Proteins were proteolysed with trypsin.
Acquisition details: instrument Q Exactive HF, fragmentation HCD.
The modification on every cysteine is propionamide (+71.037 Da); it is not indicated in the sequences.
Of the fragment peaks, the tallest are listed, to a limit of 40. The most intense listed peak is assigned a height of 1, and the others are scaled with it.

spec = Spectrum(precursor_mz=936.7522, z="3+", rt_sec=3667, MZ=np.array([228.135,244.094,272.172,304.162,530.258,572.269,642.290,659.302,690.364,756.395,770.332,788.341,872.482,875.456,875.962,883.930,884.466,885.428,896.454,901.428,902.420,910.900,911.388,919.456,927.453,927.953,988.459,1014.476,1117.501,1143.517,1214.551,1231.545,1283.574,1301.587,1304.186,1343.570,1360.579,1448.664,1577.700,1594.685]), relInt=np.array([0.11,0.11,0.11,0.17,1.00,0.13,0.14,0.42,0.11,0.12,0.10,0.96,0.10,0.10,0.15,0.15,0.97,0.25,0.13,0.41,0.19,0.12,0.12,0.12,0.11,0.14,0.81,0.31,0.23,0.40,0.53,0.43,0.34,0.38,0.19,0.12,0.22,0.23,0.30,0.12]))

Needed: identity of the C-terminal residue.
Arginine, symbol R.

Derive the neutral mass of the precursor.
2807.235 Da, obtained as 3 × (m/z − 1.00728).

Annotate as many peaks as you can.
244.094 int. EN, 304.162 y2, 530.258 y4, 572.269 b9(2+), 642.290 b11-H2O(2+), 659.302 y5, 756.395 b6, 770.332 y6-H2O, 788.341 y6, 885.428 b7, 901.428 y7, 910.900 b15(2+), 988.459 y8, 1014.476 b8, 1117.501 y9, 1143.517 b9, 1214.551 b10, 1231.545 y10, 1283.574 b11-H2O, 1301.587 b11, 1343.570 y11-NH3, 1360.579 y11, 1448.664 b12, 1577.700 b13, 1594.685 y13

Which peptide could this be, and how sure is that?
  VIREEEEEEASFENESIEEPEER | confident